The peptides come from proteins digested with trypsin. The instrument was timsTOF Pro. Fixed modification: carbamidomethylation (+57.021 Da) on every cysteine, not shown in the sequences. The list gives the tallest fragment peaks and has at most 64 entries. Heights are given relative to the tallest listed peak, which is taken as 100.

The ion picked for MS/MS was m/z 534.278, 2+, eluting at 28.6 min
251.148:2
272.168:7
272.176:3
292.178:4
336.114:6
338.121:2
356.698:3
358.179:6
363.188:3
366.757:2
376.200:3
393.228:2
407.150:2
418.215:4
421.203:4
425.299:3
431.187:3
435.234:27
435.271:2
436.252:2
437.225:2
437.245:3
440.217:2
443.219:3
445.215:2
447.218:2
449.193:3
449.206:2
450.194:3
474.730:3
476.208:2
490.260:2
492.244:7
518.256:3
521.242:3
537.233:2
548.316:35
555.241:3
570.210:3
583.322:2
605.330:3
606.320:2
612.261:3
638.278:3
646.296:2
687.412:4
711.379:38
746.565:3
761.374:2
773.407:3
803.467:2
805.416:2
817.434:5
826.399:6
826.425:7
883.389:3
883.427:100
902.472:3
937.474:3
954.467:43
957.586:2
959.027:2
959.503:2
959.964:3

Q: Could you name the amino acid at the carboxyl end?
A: It is arginine (R).

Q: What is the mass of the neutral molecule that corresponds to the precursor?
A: Multiplying (m/z − 1.00728) by 2 gives a neutral mass of 1066.541 Da.

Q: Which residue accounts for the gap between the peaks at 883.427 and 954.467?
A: Delta = 71.040; match: alanine (A) (residue mass 71.037).

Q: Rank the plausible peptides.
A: LAGDYLYPR
ID confidence: high, 99%
Runners-up: none found

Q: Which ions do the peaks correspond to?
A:
272.168  y_2
336.114  GDY internal
435.234  y_3
440.217  YLY internal
548.316  y_4
555.241  DYLY internal
711.379  y_5
826.399  y_6
883.427  y_7
954.467  y_8

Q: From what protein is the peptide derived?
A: TonB-dependent receptor (CCNA_00615, A0A0H3C5V2), residues 854 to 862.

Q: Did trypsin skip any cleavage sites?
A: Zero.

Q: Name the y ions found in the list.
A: y2, y3, y4, y5, y6, y7 and y8.

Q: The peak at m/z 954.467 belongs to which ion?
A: m/z 954.467, ion y_8, the last 8 residues (AGDYLYPR), charge 1+.